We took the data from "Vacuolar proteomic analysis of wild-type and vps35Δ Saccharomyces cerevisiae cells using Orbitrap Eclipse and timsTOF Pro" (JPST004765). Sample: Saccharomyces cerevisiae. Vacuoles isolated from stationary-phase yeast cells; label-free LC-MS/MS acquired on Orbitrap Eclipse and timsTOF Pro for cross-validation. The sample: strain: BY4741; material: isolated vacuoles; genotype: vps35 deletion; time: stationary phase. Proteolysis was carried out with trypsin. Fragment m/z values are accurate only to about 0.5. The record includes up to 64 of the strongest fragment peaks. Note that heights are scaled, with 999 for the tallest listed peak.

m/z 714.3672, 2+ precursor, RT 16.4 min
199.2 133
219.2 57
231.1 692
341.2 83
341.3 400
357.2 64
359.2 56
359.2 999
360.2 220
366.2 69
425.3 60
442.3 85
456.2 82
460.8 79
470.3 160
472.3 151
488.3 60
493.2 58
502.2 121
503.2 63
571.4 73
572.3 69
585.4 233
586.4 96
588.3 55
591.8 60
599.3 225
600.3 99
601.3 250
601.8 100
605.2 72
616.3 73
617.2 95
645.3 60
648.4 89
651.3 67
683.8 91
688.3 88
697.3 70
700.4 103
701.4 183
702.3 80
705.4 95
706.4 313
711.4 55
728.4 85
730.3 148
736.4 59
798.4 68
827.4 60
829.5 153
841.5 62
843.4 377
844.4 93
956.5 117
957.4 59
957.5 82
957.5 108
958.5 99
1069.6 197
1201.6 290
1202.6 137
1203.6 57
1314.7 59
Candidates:
  LLNEEEDLIKPD | 0.99
Formula: C62H102N14O24
Share of listed intensity explained: 65%
Cleavages seen: 10 of 11
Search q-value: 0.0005
Taxon: Saccharomyces cerevisiae
Measured neutral mass: 1426.720 Da
Ions assigned: 199.2: a2 | 231.1: y2 | 341.3: b3 | 359.2: y3 | 360.2: y3 isotope | 442.3: a4 | 470.3: b4 | 472.3: y4 | 571.4: a5 | 585.4: y5 | 586.4: y5 isotope | 599.3: b5 | 600.3: b5 isotope | 601.3: y10++ | 700.4: y6 | 705.4: p-H2O++ | 711.4: b6-NH3 | 728.4: b6 | 829.5: y7 | 843.4: b7 | 844.4: b7 isotope | 956.5: b8 | 957.4: b8 isotope | 958.5: y8 | 1069.6: b9 | 1201.6: y10 | 1202.6: y10 isotope | 1314.7: y11